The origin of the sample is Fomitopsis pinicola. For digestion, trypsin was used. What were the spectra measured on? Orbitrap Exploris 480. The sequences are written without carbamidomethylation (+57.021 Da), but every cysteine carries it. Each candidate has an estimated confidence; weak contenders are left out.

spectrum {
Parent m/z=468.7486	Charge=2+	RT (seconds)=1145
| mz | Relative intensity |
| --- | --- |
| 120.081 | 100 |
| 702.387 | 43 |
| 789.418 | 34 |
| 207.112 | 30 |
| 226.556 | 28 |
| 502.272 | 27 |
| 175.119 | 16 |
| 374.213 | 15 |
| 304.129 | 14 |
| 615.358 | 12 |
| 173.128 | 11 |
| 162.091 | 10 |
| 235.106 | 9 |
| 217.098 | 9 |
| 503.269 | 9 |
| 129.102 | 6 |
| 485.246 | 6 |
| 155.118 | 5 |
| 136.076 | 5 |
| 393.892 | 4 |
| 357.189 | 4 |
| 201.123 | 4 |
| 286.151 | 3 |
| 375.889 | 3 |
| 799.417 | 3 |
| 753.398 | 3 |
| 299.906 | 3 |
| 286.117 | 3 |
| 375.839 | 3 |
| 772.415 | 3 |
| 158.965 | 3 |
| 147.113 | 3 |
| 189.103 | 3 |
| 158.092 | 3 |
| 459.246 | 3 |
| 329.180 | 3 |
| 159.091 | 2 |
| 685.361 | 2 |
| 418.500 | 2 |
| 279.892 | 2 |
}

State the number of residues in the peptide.
Residues: 8.

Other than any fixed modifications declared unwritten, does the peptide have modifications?
Nope.

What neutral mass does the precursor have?
The expression (m/z − 1.00728) × 2 evaluates to 935.483 Da.

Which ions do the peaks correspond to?
m/z 175.119: y(1) +R
m/z 374.213: y(3) +AQ
m/z 502.272: y(4) +Q
m/z 615.358: y(5) +I
m/z 702.387: y(6) +S
m/z 789.418: y(7) +S
m/z 235.106: b(2) +FS
m/z 158.092: y(1)-NH3
m/z 286.151: y(2)-NH3
m/z 357.189: y(3)-NH3
m/z 485.246: y(4)-NH3
m/z 685.361: y(6)-NH3
m/z 217.098: b(2)-H2O
m/z 304.129: b(3)-H2O
m/z 207.112: a(2)
m/z 173.128: int(SI-CO)
m/z 201.123: int(SI)
m/z 329.180: int(SIQ)
m/z 120.081: Imm-F

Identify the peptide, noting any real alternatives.
FSSIQAQR (secure)

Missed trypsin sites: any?
No, none.

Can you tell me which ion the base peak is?
The peak at m/z 120.081 is the ion Imm-F, which here means the immonium ion of phenylalanine.